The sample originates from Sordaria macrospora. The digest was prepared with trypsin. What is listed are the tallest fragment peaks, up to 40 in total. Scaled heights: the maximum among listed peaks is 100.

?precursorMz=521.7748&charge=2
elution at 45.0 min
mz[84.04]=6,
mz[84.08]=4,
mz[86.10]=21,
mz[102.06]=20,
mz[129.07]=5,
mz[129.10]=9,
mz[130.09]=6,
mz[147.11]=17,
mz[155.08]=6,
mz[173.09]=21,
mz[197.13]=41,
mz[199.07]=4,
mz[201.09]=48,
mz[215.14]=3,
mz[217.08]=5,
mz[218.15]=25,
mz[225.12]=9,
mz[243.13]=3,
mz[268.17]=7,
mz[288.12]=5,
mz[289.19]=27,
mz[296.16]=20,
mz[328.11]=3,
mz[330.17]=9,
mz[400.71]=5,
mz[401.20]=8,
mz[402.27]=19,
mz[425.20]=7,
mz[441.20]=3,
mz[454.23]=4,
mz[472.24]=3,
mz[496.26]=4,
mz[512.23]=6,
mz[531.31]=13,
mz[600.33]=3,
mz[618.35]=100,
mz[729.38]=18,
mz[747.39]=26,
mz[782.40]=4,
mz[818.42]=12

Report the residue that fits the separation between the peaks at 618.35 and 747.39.
That is a gap of 129.04, so it matches glutamate (E) (residue mass 129.04).

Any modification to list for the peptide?
Yes, this peptide carries cyclisation to pyroglutamate on the N-terminus.

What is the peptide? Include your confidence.
[Gln->pyro-Glu]-QIAESELAAK [almost certain]

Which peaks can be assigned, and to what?
618.35 y6+ | 201.09 internal AE | 197.13 a2+ | 289.19 y3+ | 747.39 y7+ | 218.15 y2+ | 86.10 Imm-L/I | 173.09 internal AE-CO | 296.16 b3+ | 102.06 Imm-E | 402.27 y4+ | 729.38 y7-H2O+ | 147.11 y1+ | 531.31 y5+ | 818.42 y8+ | 330.17 internal SEL | 129.10 y1-H2O+ | 225.12 b2+ | 401.20 y8-NH3++ | 425.20 b4+ | 268.17 a3+ | 84.04 a1+ | 512.23 b5+ | 130.09 y1-NH3+ | 217.08 internal ES | 288.12 internal AES | 400.71 y8-H2O++ | 84.08 Imm-K-NH3 | 199.07 internal ES-H2O | 243.13 internal EL | 600.33 y6-H2O+ | 215.14 internal EL-CO

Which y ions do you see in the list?
y1, y2, y3, y4, y5, y6, y7 and y8.